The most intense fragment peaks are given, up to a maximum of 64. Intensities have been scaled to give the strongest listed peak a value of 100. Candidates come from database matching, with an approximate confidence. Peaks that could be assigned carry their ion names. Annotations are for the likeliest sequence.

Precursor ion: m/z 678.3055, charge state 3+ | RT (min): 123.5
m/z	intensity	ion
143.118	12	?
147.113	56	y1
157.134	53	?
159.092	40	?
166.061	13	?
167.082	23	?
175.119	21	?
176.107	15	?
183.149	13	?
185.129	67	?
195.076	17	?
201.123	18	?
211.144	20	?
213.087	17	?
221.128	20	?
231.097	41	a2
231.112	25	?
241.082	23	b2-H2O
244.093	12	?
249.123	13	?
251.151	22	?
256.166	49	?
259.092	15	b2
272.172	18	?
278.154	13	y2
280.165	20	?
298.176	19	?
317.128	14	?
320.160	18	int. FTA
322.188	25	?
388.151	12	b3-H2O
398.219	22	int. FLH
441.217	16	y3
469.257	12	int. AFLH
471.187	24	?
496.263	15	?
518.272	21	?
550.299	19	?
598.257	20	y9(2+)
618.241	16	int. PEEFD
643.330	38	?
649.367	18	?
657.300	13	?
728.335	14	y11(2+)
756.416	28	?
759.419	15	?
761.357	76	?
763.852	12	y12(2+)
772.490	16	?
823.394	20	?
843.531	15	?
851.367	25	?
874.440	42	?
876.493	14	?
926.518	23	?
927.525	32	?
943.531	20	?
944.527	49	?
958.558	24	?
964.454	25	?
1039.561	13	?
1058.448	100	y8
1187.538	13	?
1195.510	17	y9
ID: EEFTAFLHPEEFDYMK, probability 99%
Molecular formula: C95H129N19O29S
Calculated mass: 2031.8924 Da
Mass error: +1.1 ppm
Bonds covered: 8 of 15
Observed mass: 2031.895 Da
Order not shown by the fragments: F3-T4, F6-L7, P9-D13

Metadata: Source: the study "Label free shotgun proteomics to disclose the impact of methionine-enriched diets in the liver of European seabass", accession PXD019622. organism=Dicentrarchus labrax. Liver protein extracted in urea/thiourea/CHAPS, 2-D cleanup, SP3 preparation, Trypsin/LysC digestion; nanoLC on 50 cm C18 EASY-Spray column coupled to Q Exactive, positive DDA top-10 HCD; TOP3 precursor-intensity label-free quantification. Recorded for this sample: material: liver; time: 85 days of feeding. Cleaved with trypsin. The instrument in this experiment was Q Exactive.